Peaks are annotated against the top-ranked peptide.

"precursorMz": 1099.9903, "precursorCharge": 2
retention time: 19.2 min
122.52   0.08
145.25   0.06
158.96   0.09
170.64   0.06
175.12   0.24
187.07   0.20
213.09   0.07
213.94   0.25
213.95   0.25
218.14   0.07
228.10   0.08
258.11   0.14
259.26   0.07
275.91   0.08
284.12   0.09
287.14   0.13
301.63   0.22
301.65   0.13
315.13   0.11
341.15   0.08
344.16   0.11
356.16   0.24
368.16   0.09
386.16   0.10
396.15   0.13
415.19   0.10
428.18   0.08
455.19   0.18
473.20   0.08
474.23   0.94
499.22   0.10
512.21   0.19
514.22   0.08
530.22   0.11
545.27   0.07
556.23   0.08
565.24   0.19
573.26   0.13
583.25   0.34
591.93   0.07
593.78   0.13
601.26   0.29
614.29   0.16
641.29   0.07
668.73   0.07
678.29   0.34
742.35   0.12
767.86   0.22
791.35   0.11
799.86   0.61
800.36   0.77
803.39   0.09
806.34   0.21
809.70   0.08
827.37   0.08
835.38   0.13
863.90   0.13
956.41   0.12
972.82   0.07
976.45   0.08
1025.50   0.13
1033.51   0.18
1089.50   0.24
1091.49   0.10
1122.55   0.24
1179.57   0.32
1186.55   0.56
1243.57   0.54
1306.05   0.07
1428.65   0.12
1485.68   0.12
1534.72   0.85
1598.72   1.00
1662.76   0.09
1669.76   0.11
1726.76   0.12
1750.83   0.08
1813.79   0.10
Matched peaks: y1 = 175.12; y4 = 474.23; y6 = 678.29; y7 = 806.34; y9 = 976.45; y10 = 1089.50; y11 = 1186.55; y12 = 1243.57; y14 = 1428.65; y15 = 1485.68; y16 = 1598.72; y16++ = 799.86; y17 = 1669.76; y17++ = 835.38; y18++ = 863.90; y19 = 1813.79; b2 = 187.07; b3 = 258.11; b4 = 315.13; b5 = 386.16; b6 = 473.20; b7 = 530.22; b8 = 601.26; b12 = 956.41; y2-NH3 = 287.14; y3-NH3 = 344.16; y6-CH4SO = 614.29; y7-CH4SO = 742.35; y10-CH4SO = 1025.50; y11-CH4SO = 1122.55; y12-CH4SO = 1179.57; y16-CH4SO = 1534.72; y16-CH4SO++ = 767.86; y16-NH3++ = 791.35; y17-CH4SO++ = 803.39; b5-H2O = 368.16; b6-H2O = 455.19; b7-H2O = 512.21; b8-H2O = 583.25; a8 = 573.26; precursor-NH3++ = 1091.49; P[Oxidation]GG internal = 228.10; P[Oxidation]GGQ internal = 356.16; y16++ M+1 = 800.36
Putative peptide: GEAGASGAP[Oxidation]GGQGPP[Oxidation]GLQGM[Oxidation]P[Oxidation]GER
Estimated confidence: 75%
Neutral mass: 2197.966 Da

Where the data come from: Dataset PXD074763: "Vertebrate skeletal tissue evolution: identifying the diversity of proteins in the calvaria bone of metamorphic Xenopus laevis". The sample was taken from Xenopus laevis. Enzyme: trypsin. Mass spectrometer Q Exactive HF-X, fragmentation HCD.